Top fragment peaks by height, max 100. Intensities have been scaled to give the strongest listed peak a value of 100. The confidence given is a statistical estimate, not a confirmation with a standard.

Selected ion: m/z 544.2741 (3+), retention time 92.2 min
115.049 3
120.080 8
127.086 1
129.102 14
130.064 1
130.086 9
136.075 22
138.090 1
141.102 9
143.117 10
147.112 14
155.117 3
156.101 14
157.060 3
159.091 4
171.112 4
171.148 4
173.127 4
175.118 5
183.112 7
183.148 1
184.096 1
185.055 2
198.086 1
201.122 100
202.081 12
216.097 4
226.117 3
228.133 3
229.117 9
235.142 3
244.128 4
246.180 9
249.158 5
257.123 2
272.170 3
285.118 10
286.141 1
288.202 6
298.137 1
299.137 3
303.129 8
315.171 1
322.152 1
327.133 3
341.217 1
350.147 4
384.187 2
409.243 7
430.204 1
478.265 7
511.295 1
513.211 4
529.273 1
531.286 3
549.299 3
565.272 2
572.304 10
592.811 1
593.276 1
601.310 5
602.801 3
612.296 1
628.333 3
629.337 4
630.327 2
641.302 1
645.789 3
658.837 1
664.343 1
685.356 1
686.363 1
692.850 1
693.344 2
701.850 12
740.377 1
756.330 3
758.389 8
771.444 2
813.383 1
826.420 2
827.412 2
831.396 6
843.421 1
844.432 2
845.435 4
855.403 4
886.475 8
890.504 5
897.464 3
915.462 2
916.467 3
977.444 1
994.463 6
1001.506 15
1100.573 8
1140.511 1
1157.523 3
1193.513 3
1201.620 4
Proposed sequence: DISNTVDKWYYVK
Certainty: 99%
Chemical formula: C76H111N17O23; Theoretical neutral mass: 1629.8039 Da; Precursor error: -2.1 ppm; Cleavages seen: 10 of 12; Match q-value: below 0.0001; Protein: Inorganic pyrophosphatase (MEDL_43869, A0A8S3TC42); Neutral mass: 1629.800 Da; Residues whose order the peaks leave open: D1-I2, S3-N4
Fragment assignments: 129.102 = y1-H2O, 130.086 = y1-NH3, 136.075 = imm(Y), 147.112 = y1, 159.091 = imm(W), 198.086 = internal NT-H2O, 201.122 = a2, 202.081 = internal SN, 216.097 = internal NT, 229.117 = b2, 244.128 = internal DK, 246.180 = y2, 285.118 = internal SNT-H2O, 298.137 = b3-H2O, 299.137 = internal YY-CO, 303.129 = internal SNT, 322.152 = internal WY-CO, 327.133 = internal YY, 350.147 = internal WY, 409.243 = y3, 430.204 = internal DKW, 513.211 = internal WYY, 529.273 = internal VDKW, 572.304 = y4, 601.310 = y9²⁺, 612.296 = b6-H2O, 641.302 = internal KWYY, 692.850 = y11-H2O²⁺, 693.344 = y11-NH3²⁺, 701.850 = y11²⁺, 758.389 = y5, 886.475 = y6, 1001.506 = y7, 1100.573 = y8, 1201.620 = y9

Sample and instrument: The material is from Mytilus edulis. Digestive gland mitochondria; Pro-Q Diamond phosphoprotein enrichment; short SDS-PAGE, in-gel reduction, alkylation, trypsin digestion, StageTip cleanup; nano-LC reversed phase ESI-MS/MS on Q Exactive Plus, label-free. The sample: material: digestive gland mitochondria; extract: phosphoprotein enrichment; treatment: hypoxia-reoxygenation (10 min anoxia, 15 min reoxygenation). Protein digestion was performed with trypsin.